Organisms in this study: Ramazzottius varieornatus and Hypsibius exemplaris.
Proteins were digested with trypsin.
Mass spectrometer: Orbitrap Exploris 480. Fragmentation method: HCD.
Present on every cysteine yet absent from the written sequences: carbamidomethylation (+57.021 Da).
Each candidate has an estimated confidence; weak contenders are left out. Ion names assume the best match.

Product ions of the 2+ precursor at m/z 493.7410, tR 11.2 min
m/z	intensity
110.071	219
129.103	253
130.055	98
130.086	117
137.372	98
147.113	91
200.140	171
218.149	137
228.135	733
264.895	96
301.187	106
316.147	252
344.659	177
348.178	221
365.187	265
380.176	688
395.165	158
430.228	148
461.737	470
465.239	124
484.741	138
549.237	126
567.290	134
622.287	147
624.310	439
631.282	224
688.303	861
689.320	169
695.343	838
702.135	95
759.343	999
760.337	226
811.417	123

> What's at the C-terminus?
Lysine, symbol K.

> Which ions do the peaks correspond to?
y1 +K at 147.113 | y2 +A at 218.149 | y3 +M[+15.9949] at 365.187 | y5 +HE at 631.282 | y5++ at 316.147 | y6 +G at 688.303 | y6++ at 344.659 | y7 +A at 759.343 | y7++ at 380.176 | b3 +GGI at 228.135 | b7 at 622.287 | y1-H2O at 129.103 | y1-NH3 at 130.086 | y3-CH4SO at 301.187 | y4-CH4SO at 430.228 | y5-CH4SO at 567.290 | y6-CH4SO at 624.310 | y7-CH4SO at 695.343 | y7-CH4SO++ at 348.178 | a3 at 200.140 | precursor-CH4SO++ at 461.737 | precursor-H2O++ at 484.741 | AGHE internal at 395.165 | imm(H) at 110.071

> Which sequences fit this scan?
GGIAGHEM[+15.9949]AK
Reliability: confident